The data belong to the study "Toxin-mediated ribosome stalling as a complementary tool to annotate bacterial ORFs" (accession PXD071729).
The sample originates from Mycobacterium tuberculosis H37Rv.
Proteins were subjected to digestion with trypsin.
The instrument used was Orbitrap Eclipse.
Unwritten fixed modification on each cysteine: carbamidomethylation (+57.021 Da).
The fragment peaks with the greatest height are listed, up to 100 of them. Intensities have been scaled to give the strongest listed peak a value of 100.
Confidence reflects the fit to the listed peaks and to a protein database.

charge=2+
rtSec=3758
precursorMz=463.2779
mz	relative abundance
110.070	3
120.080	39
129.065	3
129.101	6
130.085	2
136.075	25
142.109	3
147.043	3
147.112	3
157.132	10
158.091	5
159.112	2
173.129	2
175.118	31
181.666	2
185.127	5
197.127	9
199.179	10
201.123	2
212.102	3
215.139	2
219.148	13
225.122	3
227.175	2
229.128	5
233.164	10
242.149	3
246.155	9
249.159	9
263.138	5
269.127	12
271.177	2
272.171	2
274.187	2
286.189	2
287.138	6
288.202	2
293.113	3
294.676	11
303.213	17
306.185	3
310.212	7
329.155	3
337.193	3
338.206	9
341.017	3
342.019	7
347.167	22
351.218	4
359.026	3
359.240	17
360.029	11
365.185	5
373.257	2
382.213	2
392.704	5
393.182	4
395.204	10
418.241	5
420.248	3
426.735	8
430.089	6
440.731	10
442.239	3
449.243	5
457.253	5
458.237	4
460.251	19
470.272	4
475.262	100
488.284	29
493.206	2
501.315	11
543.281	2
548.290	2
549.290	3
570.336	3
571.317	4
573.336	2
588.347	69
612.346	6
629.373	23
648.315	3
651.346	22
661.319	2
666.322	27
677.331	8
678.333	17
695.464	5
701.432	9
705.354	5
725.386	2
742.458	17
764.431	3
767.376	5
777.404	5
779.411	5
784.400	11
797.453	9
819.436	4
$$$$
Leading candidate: [Gln->pyro-Glu]-QLIIGDRK
Match confidence: 0.99
Lower-ranked matches: -
Calculated monoisotopic mass: 924.5393 Da; Matched intensity: 31%; Protein match: ATP synthase subunit alpha (atpA, P9WPU7); Residues: 168-175; Order taken from the database: Q1-L2
Fragment assignments: 147.112 -> y1 +K; 303.213 -> y2 +R; 418.241 -> y3 +D; 475.262 -> y4 +G; 588.347 -> y5 +I; 294.676 -> y5++; 701.432 -> y6 +I; 351.218 -> y6++; 225.122 -> b2 +[Gln->pyro-Glu]-QL; 338.206 -> b3 +I; 129.101 -> y1-H2O; 130.085 -> y1-NH3; 286.189 -> y2-NH3; 457.253 -> y4-H2O; 458.237 -> y4-NH3; 229.128 -> y4-H2O++; 570.336 -> y5-H2O; 571.317 -> y5-NH3; 197.127 -> a2; 310.212 -> a3; 329.155 -> GDR internal; 442.239 -> IGDR internal
Further peaks fit a co-eluting peptide: ALIQQVVR [z=2] - 175.118 -> y1; 185.127 -> b2; 274.187 -> y2; 373.257 -> y3; 501.315 -> y4; 629.373 -> y5; 742.458 -> y6